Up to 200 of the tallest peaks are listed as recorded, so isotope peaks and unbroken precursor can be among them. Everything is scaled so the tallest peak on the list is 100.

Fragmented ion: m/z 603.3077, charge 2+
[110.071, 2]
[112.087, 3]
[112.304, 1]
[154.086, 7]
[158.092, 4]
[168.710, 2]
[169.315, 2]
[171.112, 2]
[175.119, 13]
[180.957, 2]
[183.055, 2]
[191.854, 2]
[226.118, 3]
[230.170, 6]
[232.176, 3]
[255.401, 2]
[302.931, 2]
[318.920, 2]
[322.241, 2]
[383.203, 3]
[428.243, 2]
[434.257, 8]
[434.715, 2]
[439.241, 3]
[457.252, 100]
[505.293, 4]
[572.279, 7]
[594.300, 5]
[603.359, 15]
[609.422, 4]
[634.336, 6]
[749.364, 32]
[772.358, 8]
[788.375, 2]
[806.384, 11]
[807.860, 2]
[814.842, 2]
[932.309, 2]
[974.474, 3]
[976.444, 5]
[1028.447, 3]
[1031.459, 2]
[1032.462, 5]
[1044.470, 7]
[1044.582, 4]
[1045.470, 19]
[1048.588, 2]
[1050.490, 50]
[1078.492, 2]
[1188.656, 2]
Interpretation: (+304.21)-EAEDGPAGR
Certainty: 99%
Mods: a TMTpro tag on the N-terminus; Precursor error: -0.0 ppm; Explained intensity: 56%; Protein match: Ubiquitin carboxyl-terminal hydrolase MINDY-2 (Mindy2, Q6PDI6); Location: 32-40; Precursor neutral mass: 1204.601 Da; Stretches of unproven order: P6-A7
Peak annotations:
175.119 y1
457.252 y5
572.279 y6
772.358 y8
434.257 b1
505.293 b2
634.336 b3
749.364 b4
806.384 b5
974.474 b7
158.092 y1-NH3
383.203 y4-NH3
788.375 b5-H2O
594.300 prec-H2O(2+)
226.118 internal GPA
112.087 imm R-NH3

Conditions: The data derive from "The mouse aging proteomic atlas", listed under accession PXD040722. Species: Mus musculus. Sample conditions: strain: C57BL/6J; genotype: wild type; mixed in run: ages 6, 15, 24 and 30 months. For digestion, trypsin was used. MS used: Orbitrap Fusion Lumos.